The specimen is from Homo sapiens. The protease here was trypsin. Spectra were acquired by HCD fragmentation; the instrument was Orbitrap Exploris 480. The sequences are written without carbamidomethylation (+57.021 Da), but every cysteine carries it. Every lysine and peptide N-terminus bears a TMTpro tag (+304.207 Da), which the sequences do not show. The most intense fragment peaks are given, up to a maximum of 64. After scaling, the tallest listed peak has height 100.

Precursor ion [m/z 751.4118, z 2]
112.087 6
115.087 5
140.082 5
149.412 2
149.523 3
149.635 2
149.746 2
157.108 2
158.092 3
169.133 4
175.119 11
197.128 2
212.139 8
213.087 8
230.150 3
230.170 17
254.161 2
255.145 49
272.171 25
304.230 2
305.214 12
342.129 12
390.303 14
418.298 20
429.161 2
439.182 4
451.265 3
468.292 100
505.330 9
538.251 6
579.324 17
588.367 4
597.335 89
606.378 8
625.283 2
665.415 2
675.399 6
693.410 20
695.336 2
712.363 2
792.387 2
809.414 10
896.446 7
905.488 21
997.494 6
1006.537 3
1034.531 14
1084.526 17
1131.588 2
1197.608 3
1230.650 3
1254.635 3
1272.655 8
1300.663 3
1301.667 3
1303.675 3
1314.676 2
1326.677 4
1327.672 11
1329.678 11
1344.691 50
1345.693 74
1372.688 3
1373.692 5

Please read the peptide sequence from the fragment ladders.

The precursor m/z of 751.4118 at charge 2+ translates to a neutral mass of 1500.809 Da.

y series | from C-terminus | start H2O + H+ (19.018):
y1 175.119: +156.101 = R
y2 272.171: +97.052 = P
y4 468.292: +196.121 = tentatively P + V, order unknown
y5 597.335: +129.043 = E
y6 712.363: +115.028 = D
y7 809.414: +97.051 = P
y8 896.446: +87.032 = S
y9 997.494: +101.048 = T
y10 1084.526: +87.032 = S
What remains between the final y ion and the whole peptide (MH+)? 417.29 = L/I with the terminal +304.21

Starting from a proton (1.007), the b series reads from the N-terminus:
b1 418.298: +417.291 = L/I with the terminal +304.21
b2 505.330: +87.032 = S
b3 606.378: +101.048 = T
b4 693.410: +87.032 = S
b6 905.488: +212.078 = tentatively D + P, order unknown
b7 1034.531: +129.043 = E
b8 1131.588: +97.057 = P
b9 1230.650: +99.062 = V
(MH+ - H2O) less the final b ion: 253.16 = tentatively P + R, order unknown

Answer: the peptide is LSTSPDEPVPR, with calculated mass 1500.811 Da. Caveat: nothing in these steps tells L from I.

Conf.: near certain, 99%
Ions assigned: 112.087: imm(R-NH3); 157.108: y1-H2O+; 158.092: y1-NH3+; 169.133: int PV-CO; 175.119: y1+; 197.128: int PV; 213.087: int PD; 254.161: y2-H2O+; 255.145: y2-NH3+; 272.171: y2+; 305.214: intact tag; 342.129: int PDE; 390.303: a1+; 418.298: b1+; 429.161: int SPDE; 439.182: int PDEP; 451.265: y4-NH3+; 468.292: y4+; 505.330: b2+; 538.251: int PDEPV; 579.324: y5-H2O+; 588.367: b3-H2O+; 597.335: y5+; 606.378: b3+; 665.415: a4+; 675.399: b4-H2O+; 693.410: b4+; 695.336: y6-NH3+; 712.363: y6+; 792.387: y7-NH3+; 809.414: y7+; 896.446: y8+; 905.488: b6+; 997.494: y9+; 1006.537: a7+; 1034.531: b7+; 1084.526: y10+; 1131.588: b8+; 1230.650: b9+